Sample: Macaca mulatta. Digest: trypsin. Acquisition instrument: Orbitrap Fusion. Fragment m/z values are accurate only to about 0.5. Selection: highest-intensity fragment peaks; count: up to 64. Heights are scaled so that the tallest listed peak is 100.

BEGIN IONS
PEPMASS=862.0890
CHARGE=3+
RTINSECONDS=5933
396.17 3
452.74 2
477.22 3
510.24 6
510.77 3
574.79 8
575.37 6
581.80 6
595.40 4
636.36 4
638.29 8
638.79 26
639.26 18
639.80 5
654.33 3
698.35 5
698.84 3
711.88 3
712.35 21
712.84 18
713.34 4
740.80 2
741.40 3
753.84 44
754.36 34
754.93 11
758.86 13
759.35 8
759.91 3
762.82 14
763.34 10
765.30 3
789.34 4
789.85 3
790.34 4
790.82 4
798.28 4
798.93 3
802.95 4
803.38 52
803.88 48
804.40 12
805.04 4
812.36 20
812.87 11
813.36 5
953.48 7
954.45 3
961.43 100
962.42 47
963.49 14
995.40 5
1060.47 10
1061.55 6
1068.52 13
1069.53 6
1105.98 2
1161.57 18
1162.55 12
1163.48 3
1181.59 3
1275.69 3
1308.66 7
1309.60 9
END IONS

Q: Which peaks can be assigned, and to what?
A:
y6 765.30
y8 961.43
y9 1060.47
y10 1161.57
y11 1308.66
b3 654.33
b5^2 452.74
b6^2 510.24
b7^2 574.79
b8^2 638.79
b9^2 712.35
b10^2 762.82
b11^2 812.36
b16^2 1105.98
b10-18^2 753.84
b11-18^2 803.38
y8+i 962.42
y9+i 1061.55
y10+i 1162.55

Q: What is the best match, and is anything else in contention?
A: {"[TMTpro]-DSFHLDEQFTVPVEMMQAR": "99%"}